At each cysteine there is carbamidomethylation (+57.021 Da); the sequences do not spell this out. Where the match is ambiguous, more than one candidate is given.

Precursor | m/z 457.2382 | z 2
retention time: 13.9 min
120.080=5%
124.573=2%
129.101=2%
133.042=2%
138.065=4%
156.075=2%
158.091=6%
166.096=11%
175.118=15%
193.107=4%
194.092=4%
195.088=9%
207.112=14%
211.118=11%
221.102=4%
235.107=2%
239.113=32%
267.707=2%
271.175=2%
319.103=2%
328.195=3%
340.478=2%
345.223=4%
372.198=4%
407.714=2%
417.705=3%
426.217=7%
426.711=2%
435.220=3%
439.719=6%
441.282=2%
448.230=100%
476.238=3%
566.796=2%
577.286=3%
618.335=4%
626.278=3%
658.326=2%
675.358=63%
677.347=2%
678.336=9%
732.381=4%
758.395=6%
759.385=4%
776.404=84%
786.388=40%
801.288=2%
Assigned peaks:
- 133.042: immonium C(cam)
- 158.091: y1-NH3
- 175.118: y1
- 211.118: a2
- 221.102: b2-H2O
- 239.113: b2
- 271.175: y2-NH3
- 319.103: internal-TGC
- 328.195: y3-NH3
- 345.223: y3
- 441.282: y4-NH3
- 448.230: precursor-H2O^2
- 618.335: y5
- 658.326: y6-NH3
- 675.358: y6
- 758.395: y7-H2O
- 759.385: y7-NH3
- 776.404: y7
Likeliest peptide: HTGCIGLR (confidence 99%)
Modifications: only the fixed ones | Calculated mass: 912.4600 Da | Precursor mass error: +2.1 ppm | Intensity explained: 69% | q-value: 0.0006 | Taxon: Caenorhabditis elegans

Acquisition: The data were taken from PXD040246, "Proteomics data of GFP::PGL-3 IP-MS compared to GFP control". In terms of species, the sample is from Caenorhabditis elegans. Experimental condition: material: embryos; treatment: heat stress (26 °C); extract: GFP-Trap immunoprecipitation. Proteins were digested with trypsin. Acquisition: HCD on Orbitrap Exploris 480.